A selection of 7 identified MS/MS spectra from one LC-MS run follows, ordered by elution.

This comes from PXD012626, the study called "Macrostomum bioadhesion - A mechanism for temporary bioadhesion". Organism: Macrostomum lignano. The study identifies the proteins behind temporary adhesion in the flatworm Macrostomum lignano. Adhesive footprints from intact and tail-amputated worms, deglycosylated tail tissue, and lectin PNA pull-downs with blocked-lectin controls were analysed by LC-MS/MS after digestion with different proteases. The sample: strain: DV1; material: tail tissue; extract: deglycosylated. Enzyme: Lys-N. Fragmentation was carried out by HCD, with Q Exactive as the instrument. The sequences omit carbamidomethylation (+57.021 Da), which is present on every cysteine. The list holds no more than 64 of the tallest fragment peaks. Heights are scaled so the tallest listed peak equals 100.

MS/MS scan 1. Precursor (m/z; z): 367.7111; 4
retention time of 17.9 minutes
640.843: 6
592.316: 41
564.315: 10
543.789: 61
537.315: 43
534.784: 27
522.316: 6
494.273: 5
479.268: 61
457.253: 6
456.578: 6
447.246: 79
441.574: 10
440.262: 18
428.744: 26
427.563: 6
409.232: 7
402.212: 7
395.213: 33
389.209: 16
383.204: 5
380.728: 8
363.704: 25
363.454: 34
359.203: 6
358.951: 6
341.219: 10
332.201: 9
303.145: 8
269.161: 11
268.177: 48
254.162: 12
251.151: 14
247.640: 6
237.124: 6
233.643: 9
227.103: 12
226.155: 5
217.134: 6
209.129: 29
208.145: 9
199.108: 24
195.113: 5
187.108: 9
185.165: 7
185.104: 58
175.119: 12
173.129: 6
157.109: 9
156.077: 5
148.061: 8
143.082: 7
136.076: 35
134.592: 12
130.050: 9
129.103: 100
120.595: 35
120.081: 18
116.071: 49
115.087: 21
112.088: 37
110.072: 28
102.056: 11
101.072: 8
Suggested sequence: KRPETYRPPRAP [99%]
Modifications: none | Calculated monoisotopic mass: 1466.8106 Da | Precursor mass error: +3.2 ppm | Matched intensity: 58% | Neutral mass: 1466.815 Da | Residues whose order the peaks leave open: Y6-R7, P9-R10
Assigned peaks: 102.06 [immonium E], 112.09 [immonium R-NH3], 116.07 [y1], 134.59 [b2-NH3²⁺], 136.08 [immonium Y], 187.11 [y2], 195.11 [int. PP], 199.11 [int. PE-CO], 227.10 [int. PE], 247.64 [b4-NH3²⁺], 254.16 [int. RP], 268.18 [b2-NH3], 269.16 [y5²⁺], 363.45 [parent-NH3⁴⁺], 363.70 [parent-NH3⁴⁺ iso1], 383.20 [int. RPE], 395.21 [y10³⁺], 428.74 [y7²⁺], 440.26 [y4], 447.25 [y11³⁺], 457.25 [b7-H2O²⁺], 479.27 [y8²⁺], 494.27 [b4-NH3], 534.78 [y9-H2O²⁺], 537.32 [y5], 543.79 [y9²⁺], 592.32 [y10²⁺]

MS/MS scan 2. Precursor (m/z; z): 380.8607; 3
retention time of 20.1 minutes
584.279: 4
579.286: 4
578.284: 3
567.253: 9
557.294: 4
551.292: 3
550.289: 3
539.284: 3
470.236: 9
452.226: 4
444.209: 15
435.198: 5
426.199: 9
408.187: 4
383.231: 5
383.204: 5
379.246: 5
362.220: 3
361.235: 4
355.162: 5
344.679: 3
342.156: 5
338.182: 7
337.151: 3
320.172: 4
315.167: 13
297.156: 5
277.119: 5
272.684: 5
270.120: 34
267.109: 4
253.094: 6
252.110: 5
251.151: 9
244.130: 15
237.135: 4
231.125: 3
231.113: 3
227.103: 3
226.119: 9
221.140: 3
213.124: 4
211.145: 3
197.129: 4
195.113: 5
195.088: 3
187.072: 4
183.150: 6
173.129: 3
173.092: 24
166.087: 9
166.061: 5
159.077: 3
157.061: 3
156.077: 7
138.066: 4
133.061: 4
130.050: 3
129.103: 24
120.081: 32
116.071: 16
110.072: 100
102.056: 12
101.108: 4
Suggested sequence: KDAELNSLHN [99%]
Modifications: none | Calculated monoisotopic mass: 1139.5571 Da | Precursor mass error: +2.8 ppm | Matched intensity: 56% | Neutral mass: 1139.560 Da | Residues whose order the peaks leave open: K1-D2
Assigned peaks: 101.11 [a1], 102.06 [immonium E], 110.07 [immonium H], 133.06 [y1], 159.08 [int. DA-CO], 187.07 [int. DA], 226.12 [b2-H2O], 227.10 [b2-NH3], 244.13 [b2], 251.15 [int. LH], 252.11 [y2-H2O], 253.09 [y2-NH3], 270.12 [y2], 297.16 [b3-H2O], 315.17 [b3], 320.17 [int. SLH-H2O], 338.18 [int. SLH], 383.20 [y3], 426.20 [b4-H2O], 444.21 [b4], 452.23 [y4-H2O], 470.24 [y4], 539.28 [b5-H2O], 557.29 [b5], 567.25 [y5-NH3], 584.28 [y5]

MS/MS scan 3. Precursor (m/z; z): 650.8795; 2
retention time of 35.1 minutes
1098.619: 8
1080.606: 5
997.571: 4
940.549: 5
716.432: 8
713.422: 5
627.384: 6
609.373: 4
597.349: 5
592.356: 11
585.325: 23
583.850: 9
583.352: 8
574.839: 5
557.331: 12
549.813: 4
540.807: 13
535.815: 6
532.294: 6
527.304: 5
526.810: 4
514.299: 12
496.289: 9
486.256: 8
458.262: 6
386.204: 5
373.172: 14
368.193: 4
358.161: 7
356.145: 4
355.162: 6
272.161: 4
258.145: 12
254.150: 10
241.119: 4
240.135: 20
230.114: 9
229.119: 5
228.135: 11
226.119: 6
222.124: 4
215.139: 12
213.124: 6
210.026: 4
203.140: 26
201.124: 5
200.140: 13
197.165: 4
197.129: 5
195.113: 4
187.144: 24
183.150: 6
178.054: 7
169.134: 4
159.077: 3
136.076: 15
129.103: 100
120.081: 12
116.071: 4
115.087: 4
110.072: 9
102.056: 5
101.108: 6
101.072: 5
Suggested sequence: KEDLVKNLGTIA [99%]
Modifications: none | Calculated monoisotopic mass: 1299.7398 Da | Precursor mass error: +3.6 ppm | Matched intensity: 38% | Neutral mass: 1299.744 Da | Residues whose order the peaks leave open: K1-E2, N7-L8, I11-A12
Assigned peaks: 101.11 [a1], 102.06 [immonium E], 203.14 [y2], 240.14 [b2-H2O], 241.12 [b2-NH3], 254.15 [int. LGT-H2O], 258.15 [b2], 272.16 [int. LGT], 355.16 [b3-H2O], 356.15 [b3-NH3], 358.16 [int. EDL], 373.17 [b3], 386.20 [int. NLGT], 458.26 [a4], 486.26 [b4], 540.81 [b10-H2O²⁺], 549.81 [b10²⁺], 557.33 [a5], 585.33 [b5], 597.35 [b11-H2O²⁺], 713.42 [b6], 716.43 [y7], 940.55 [b8], 997.57 [b9], 1080.61 [b10-H2O], 1098.62 [b10]

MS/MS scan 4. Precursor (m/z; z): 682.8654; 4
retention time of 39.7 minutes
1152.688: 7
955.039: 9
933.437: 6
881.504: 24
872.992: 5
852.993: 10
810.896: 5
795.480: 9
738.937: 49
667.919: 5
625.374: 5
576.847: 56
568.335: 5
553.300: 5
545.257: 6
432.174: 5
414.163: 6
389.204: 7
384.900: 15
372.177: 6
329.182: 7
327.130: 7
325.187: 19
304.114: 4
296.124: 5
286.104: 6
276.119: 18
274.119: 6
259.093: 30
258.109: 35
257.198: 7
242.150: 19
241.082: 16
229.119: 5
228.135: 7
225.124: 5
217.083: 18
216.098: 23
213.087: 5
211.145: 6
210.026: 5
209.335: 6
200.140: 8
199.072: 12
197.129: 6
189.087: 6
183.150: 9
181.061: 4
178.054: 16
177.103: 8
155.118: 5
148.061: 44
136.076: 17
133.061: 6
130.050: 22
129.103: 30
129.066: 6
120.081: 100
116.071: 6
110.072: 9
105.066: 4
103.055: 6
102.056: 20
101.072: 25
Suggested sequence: KKAALEQRVQPLNIDGFSESQLQE [99%]
Modifications: none | Calculated monoisotopic mass: 2727.4192 Da | Precursor mass error: +4.9 ppm | Matched intensity: 80% | Neutral mass: 2727.432 Da | Residues whose order the peaks leave open: L5-Q10, L12-N13, S18-Q21
Assigned peaks: 101.07 [immonium Q], 102.06 [immonium E], 120.08 [immonium F], 129.10 [b2²⁺], 130.05 [y1-H2O], 148.06 [y1], 183.15 [int. PL-CO], 189.09 [int. SE-CO], 199.07 [int. SE-H2O], 200.14 [b4²⁺], 211.15 [int. PL], 216.10 [int. SQ], 217.08 [int. SE], 228.14 [int. VQ], 229.12 [int. ID], 242.15 [int. QL], 257.20 [b2], 258.11 [y2-H2O], 259.09 [y2-NH3], 276.12 [y2], 286.10 [int. SES-H2O], 304.11 [int. SES], 325.19 [int. VQP], 329.18 [int. SQL], 372.18 [y3-NH3], 384.90 [b10³⁺], 389.20 [y3], 432.17 [int. SESQ], 553.30 [int. PLNID], 568.34 [b10-NH3²⁺], 576.85 [b10²⁺], 625.37 [b11²⁺], 738.94 [b13²⁺], 795.48 [b14²⁺], 852.99 [b15²⁺], 872.99 [b16-NH3²⁺], 881.50 [b16²⁺], 955.04 [b17²⁺], 1152.69 [b10]

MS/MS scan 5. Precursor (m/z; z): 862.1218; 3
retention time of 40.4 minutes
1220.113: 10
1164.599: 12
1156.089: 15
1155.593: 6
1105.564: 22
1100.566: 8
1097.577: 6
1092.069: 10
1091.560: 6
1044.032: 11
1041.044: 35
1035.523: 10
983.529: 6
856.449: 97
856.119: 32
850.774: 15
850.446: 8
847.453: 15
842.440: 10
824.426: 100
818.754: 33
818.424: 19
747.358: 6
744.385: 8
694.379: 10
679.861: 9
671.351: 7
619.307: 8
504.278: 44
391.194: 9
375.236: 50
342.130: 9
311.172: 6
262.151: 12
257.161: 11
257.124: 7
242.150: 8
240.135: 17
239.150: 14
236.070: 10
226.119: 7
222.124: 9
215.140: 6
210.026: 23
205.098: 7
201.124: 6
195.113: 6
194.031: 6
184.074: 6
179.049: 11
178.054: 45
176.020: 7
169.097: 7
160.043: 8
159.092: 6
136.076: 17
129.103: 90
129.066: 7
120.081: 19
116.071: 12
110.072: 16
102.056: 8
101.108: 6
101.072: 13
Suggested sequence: KQQLTQQLEEARRNLEDESRL [90%]
Modifications: none | Calculated monoisotopic mass: 2583.3365 Da | Precursor mass error: +2.7 ppm | Matched intensity: 46% | Neutral mass: 2583.344 Da | Residues whose order the peaks leave open: K1-Q2, T5-E9, A11-E16, S19-L21
Assigned peaks: 101.07 [immonium Q], 101.11 [a1], 102.06 [immonium E], 215.14 [int. LT], 239.15 [b2-H2O], 240.14 [b2-NH3], 242.15 [int. QL], 257.12 [int. QQ], 257.16 [b2], 375.24 [y3], 504.28 [y4], 619.31 [y5], 671.35 [y11-NH3²⁺], 679.86 [y11²⁺], 744.39 [y12²⁺], 856.12 [parent-H2O³⁺], 856.45 [parent-NH3³⁺], 983.53 [b16²⁺], 1035.52 [y17-NH3²⁺], 1041.04 [b17²⁺], 1044.03 [y17²⁺], 1091.56 [y18-H2O²⁺], 1092.07 [y18-H2O²⁺ iso1], 1100.57 [y18²⁺], 1105.56 [b18²⁺], 1155.59 [y19-H2O²⁺], 1156.09 [y19-NH3²⁺], 1164.60 [y19²⁺], 1220.11 [y20-NH3²⁺]

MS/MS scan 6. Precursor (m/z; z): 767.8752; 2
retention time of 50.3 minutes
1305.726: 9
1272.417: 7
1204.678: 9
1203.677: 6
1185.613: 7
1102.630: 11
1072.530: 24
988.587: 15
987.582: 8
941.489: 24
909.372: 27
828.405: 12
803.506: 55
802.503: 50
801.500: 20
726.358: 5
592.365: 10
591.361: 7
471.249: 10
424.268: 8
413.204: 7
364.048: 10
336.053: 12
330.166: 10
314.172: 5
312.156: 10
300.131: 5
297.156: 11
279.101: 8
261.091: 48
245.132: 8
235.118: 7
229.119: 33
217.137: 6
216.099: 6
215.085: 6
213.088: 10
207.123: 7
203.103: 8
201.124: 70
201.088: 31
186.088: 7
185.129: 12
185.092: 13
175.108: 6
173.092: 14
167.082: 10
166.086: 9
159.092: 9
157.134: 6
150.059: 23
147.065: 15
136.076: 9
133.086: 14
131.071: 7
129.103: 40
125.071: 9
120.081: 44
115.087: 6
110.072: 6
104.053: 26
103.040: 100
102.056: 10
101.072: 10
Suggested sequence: KSPAQMGQLMLAEM [90%]
Modifications: none | Calculated monoisotopic mass: 1533.7353 Da | Precursor mass error: +0.3 ppm | Matched intensity: 19% | Neutral mass: 1533.736 Da | Residues whose order the peaks leave open: K1-Q8
Assigned peaks: 101.07 [immonium Q], 102.06 [immonium E], 104.05 [immonium M], 150.06 [y1], 261.09 [y2-H2O], 279.10 [y2], 471.25 [b9²⁺], 828.41 [b8], 941.49 [b9], 1072.53 [b10], 1185.61 [b11]

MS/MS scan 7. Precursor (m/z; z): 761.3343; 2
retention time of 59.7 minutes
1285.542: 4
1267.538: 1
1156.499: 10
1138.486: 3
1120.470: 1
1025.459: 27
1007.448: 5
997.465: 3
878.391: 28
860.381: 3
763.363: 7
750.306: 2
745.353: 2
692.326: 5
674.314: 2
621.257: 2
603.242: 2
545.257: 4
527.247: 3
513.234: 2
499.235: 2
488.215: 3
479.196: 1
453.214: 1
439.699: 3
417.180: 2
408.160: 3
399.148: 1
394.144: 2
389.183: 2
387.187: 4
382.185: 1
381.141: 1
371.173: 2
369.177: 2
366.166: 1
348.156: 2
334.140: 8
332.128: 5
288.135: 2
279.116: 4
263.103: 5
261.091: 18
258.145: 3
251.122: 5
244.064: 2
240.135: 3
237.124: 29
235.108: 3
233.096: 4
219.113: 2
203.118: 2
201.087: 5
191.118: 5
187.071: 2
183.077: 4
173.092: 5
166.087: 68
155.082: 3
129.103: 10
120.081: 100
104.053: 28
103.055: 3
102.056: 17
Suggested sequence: KEEGTFADFMEAF [99%]
Modifications: none | Calculated monoisotopic mass: 1520.6493 Da | Precursor mass error: +3.1 ppm | Matched intensity: 90% | Neutral mass: 1520.654 Da | Residues whose order the peaks leave open: K1-E2, G4-T5
Assigned peaks: 102.06 [immonium E], 104.05 [immonium M], 120.08 [immonium F], 166.09 [y1], 173.09 [int. EA-CO], 183.08 [int. EA-H2O], 187.07 [int. EG], 201.09 [int. EA], 219.11 [y2-H2O], 233.10 [int. ME-CO], 235.11 [int. DF-CO], 237.12 [y2], 240.14 [b2-H2O], 251.12 [int. FM-CO], 258.15 [b2], 261.09 [int. ME], 263.10 [int. DF], 279.12 [int. FM], 332.13 [int. MEA], 334.14 [int. FAD], 348.16 [y3-H2O], 366.17 [y3], 369.18 [b3-H2O], 382.19 [b7²⁺], 387.19 [b3], 394.14 [int. DFM], 408.16 [int. FME], 439.70 [b8²⁺], 479.20 [y4-H2O], 513.23 [b9²⁺], 527.25 [b5-H2O], 545.26 [b5], 674.31 [b6-H2O], 692.33 [b6], 745.35 [b7-H2O], 763.36 [b7], 860.38 [b8-H2O], 878.39 [b8], 997.47 [a9], 1007.45 [b9-H2O], 1025.46 [b9], 1138.49 [b10-H2O], 1156.50 [b10], 1267.54 [b11-H2O], 1285.54 [b11]